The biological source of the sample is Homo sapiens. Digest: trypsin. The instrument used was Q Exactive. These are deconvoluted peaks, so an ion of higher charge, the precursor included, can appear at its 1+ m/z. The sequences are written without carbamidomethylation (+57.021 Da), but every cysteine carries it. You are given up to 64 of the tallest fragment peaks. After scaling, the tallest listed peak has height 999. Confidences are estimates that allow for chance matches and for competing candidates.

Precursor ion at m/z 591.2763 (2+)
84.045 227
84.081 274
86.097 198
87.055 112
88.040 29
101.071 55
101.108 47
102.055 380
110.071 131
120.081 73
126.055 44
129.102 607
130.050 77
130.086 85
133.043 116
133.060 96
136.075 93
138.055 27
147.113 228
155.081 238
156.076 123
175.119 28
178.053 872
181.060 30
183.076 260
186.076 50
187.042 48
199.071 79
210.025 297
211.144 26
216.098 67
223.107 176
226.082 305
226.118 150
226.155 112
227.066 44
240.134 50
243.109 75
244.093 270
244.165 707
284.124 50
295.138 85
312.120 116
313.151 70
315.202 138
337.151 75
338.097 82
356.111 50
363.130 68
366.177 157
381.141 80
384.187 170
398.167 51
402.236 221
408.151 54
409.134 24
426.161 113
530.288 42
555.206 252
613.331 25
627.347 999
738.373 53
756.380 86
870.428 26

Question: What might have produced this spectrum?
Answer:
  (-17.03)-QAENEPQSAPK (99%)

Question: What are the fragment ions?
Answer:
  147.113 y(1)+
  244.165 y(2)+
  315.202 y(3)+
  402.236 y(4)+
  530.288 y(5)+
  627.347 y(6)+
  756.380 y(7)+
  870.428 y(8)+
  183.076 b(2)+
  312.120 b(3)+
  426.161 b(4)+
  555.206 b(5)+
  129.102 y(1)-H2O+
  130.086 y(1)-NH3+
  226.155 y(2)-H2O+
  738.373 y(7)-H2O+
  408.151 b(4)-H2O+
  409.134 b(4)-NH3+
  84.045 a(1)+
  155.081 a(2)+
  284.124 a(3)+
  398.167 a(4)+
  295.138 int. PQS-H2O
  313.151 int. PQS
  384.187 int. PQSA
  84.081 Imm-K-NH3
  87.055 Imm-N
  101.071 Imm-Q
  101.108 Imm-K
  102.055 Imm-E

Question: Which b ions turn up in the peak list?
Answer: b2, b3, b4 and b5.

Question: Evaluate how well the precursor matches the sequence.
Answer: The calculated m/z comes out at 591.2753, for an error of +1.7 ppm.

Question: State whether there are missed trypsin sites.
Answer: None present.

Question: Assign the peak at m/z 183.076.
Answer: mz=183.076; ion=b(2)+; description=the first 2 residues (QA), charge 1+